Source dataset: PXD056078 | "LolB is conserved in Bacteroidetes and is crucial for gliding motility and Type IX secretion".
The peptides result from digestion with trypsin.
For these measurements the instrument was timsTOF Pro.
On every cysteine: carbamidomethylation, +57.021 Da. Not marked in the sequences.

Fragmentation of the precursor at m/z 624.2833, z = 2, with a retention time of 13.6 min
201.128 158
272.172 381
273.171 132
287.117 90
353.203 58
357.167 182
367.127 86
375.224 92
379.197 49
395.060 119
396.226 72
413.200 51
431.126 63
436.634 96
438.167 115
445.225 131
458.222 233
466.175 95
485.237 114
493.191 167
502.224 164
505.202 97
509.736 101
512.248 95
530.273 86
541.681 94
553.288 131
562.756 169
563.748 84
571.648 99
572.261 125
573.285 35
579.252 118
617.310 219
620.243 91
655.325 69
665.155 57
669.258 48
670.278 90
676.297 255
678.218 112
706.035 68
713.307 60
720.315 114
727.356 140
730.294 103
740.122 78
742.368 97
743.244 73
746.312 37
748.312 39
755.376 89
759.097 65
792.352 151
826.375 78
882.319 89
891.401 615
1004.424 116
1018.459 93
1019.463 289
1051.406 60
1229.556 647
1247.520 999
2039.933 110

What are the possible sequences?
1. DLQTAM(+15.99)QGDPR (confidence 0.99)

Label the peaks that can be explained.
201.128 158 unknown
272.172 381 y2
273.171 132 unknown
287.117 90 unknown
353.203 58 unknown
357.167 182 unknown
367.127 86 unknown
375.224 92 unknown
379.197 49 unknown
395.060 119 unknown
396.226 72 unknown
413.200 51 unknown
431.126 63 unknown
436.634 96 unknown
438.167 115 unknown
445.225 131 unknown
458.222 233 b4
466.175 95 unknown
485.237 114 unknown
493.191 167 unknown
502.224 164 unknown
505.202 97 unknown
509.736 101 unknown
512.248 95 unknown
530.273 86 unknown
541.681 94 unknown
553.288 131 unknown
562.756 169 unknown
563.748 84 unknown
571.648 99 unknown
572.261 125 unknown
573.285 35 unknown
579.252 118 unknown
617.310 219 unknown
620.243 91 unknown
655.325 69 unknown
665.155 57 unknown
669.258 48 unknown
670.278 90 unknown
676.297 255 b6
678.218 112 unknown
706.035 68 unknown
713.307 60 unknown
720.315 114 unknown
727.356 140 unknown
730.294 103 unknown
740.122 78 unknown
742.368 97 unknown
743.244 73 unknown
746.312 37 unknown
748.312 39 unknown
755.376 89 unknown
759.097 65 unknown
792.352 151 unknown
826.375 78 unknown
882.319 89 unknown
891.401 615 y8
1004.424 116 unknown
1018.459 93 unknown
1019.463 289 y9
1051.406 60 unknown
1229.556 647 unknown
1247.520 999 unknown
2039.933 110 unknown